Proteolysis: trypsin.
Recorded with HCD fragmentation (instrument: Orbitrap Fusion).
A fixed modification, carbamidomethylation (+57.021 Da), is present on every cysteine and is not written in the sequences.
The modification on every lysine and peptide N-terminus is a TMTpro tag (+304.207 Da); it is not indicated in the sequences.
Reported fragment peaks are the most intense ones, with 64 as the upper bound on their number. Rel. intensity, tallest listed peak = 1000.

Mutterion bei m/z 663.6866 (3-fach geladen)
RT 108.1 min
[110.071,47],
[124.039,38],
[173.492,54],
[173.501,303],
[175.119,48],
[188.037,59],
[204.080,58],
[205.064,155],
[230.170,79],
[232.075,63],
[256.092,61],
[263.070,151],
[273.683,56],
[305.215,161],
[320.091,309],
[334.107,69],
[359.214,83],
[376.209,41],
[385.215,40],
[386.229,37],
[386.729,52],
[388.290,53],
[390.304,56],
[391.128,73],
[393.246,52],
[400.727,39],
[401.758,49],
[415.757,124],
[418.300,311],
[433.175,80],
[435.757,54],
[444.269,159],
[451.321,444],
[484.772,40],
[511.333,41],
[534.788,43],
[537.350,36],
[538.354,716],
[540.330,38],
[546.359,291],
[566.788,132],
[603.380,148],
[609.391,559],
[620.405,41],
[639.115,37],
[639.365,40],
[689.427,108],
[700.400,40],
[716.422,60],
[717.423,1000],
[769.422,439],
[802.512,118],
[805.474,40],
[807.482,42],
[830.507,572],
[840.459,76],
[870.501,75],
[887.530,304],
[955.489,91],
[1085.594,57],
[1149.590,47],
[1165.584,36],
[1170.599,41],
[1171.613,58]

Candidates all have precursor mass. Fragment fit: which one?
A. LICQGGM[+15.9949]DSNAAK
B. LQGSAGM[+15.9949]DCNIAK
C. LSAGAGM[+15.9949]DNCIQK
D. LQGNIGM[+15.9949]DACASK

Option: D; peptide: LQGNIGM[+15.9949]DACASK.

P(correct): 0.99
Fragment ions:
mz,ion
451.32,y1+
538.35,y2+
609.39,y3+
769.42,y4+
385.22,y4++
840.46,y5+
955.49,y6+
418.30,b1+
546.36,b2+
603.38,b3+
717.42,b4+
830.51,b5+
887.53,b6+
1149.59,b8+
376.21,y4-H2O++
700.40,b4-NH3+
870.50,b6-NH3+
1085.59,b8-CH4SO+
390.30,a1+
689.43,a4+
802.51,a5+
204.08,int(AC-CO)
205.06,int(GM[+15.9949])
232.08,int(AC)
263.07,int(M[+15.9949]D)
320.09,int(GM[+15.9949]D)
334.11,int(M[+15.9949]DA)
391.13,int(GM[+15.9949]DA)
433.18,int(IGM[+15.9949]D)
305.22,intact tag